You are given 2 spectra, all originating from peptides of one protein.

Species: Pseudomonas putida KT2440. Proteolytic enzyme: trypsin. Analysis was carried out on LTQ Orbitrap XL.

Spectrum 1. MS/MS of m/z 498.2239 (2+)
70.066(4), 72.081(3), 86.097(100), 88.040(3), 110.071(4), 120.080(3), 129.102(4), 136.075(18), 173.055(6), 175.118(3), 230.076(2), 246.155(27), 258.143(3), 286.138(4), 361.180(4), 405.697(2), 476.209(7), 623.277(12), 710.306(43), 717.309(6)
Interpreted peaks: 175.12 = y1 +R; 246.16 = y2 +A; 361.18 = y3 +D; 476.21 = y4 +D; 623.28 = y5 +F; 710.31 = y6 +S; 173.06 = b2 +DG; 286.14 = b3 +L; 88.04 = a1; 258.14 = a3; 86.10 = immonium L/I; 120.08 = immonium F
Rank 1: DGLSFDDAR 99%

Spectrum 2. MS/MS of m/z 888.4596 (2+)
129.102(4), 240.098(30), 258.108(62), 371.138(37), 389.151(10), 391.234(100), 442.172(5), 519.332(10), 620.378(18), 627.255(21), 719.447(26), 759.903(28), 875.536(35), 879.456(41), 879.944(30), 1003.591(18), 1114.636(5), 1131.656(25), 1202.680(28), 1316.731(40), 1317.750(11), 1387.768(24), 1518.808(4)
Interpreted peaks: 391.23 = y3 +PFK; 519.33 = y4 +K; 620.38 = y5 +T; 719.45 = y6 +V; 875.54 = y8 +GV; 1003.59 = y9 +Q; 1131.66 = y10 +Q; 1202.68 = y11 +A; 1316.73 = y12 +N; 1387.77 = y13 +A; 1518.81 = y14 +M; 759.90 = y14^2+; 258.11 = b2 +EQ; 389.15 = b3 +M; 129.10 = y1-H2O; 1114.64 = y10-NH3; 240.10 = b2-H2O; 371.14 = b3-H2O; 442.17 = b4-H2O; 627.26 = b6-H2O; 879.46 = p-H2O^2+; 879.94 = p-NH3^2+
Rank 1: EQMANAQQGVVTKPFK 99%

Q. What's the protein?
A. Chaperone SurA (surA, Q88QT4).

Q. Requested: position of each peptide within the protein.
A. DGLSFDDAR (114-122), EQMANAQQGVVTKPFK (347-362).

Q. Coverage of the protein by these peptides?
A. Covered residues: 25/427 (6%).